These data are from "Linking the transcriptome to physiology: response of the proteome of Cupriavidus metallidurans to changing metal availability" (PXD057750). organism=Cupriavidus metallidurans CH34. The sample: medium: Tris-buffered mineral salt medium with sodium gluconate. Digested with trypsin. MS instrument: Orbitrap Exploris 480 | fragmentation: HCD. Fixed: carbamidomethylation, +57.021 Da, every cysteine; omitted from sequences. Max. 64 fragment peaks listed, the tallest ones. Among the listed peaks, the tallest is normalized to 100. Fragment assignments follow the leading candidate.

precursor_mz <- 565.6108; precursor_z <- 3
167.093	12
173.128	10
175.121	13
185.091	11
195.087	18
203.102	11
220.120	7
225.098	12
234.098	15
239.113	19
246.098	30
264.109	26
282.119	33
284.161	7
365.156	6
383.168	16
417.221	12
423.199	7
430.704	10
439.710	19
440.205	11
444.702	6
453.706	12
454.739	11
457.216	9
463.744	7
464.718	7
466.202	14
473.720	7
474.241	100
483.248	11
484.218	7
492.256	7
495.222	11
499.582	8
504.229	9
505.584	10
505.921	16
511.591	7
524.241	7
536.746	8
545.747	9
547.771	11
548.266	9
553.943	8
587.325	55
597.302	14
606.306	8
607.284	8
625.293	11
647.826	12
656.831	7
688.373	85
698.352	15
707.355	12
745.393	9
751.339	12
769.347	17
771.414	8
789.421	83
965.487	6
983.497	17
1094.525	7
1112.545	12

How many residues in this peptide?
The peptide has 17 residues.

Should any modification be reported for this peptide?
No, nothing to report.

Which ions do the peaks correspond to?
y1 +R (175.121) | y4 +AGN (417.221) | y5 +G (474.241) | y6 +I (587.325) | y7 +T (688.373) | y8 +T (789.421) | y9^2+ +H (463.744) | y10 +G (983.497) | y10^2+ (492.256) | y11 +E (1112.545) | y12^2+ +V (606.306) | y13^2+ +T (656.831) | y14^2+ +T (707.355) | b3 +GSH (282.119) | b4 +T (383.168) | b5 +T (484.218) | b8 +VEG (769.347) | b9^2+ +H (453.706) | b10^2+ +T (504.229) | y5-17 (457.216) | y8-18 (771.414) | y9-18^2+ (454.739) | y10-18 (965.487) | y10-18^2+ (483.248) | y11-18 (1094.525) | y11-18^2+ (547.771) | y11-17^2+ (548.266) | y12-18^2+ (597.302) | y13-18^2+ (647.826) | y14-18^2+ (698.352) | b3-18 (264.109) | b4-18 (365.156) | b5-18 (466.202) | b8-18 (751.339) | b9-18^2+ (444.702) | b10-18^2+ (495.222) | b11-18^2+ (545.747) | int. GH-28 (167.093) | int. TT-18 (185.091) | int. GH (195.087) | int. TT (203.102) | int. SH (225.098) | int. HT (239.113) | int. VEGH (423.199)

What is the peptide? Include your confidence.
GSHTTVEGHTTIGAGNR
Estimated confidence: very high, 99%

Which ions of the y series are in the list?
y1, y4, y5, y6, y7, y8, y9, y10, y11, y12, y13 and y14.

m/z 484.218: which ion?
At m/z 484.218: b5, corresponding to the first 5 residues (GSHTT), charge 1+.

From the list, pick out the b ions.
b3, b4, b5, b8, b9 and b10.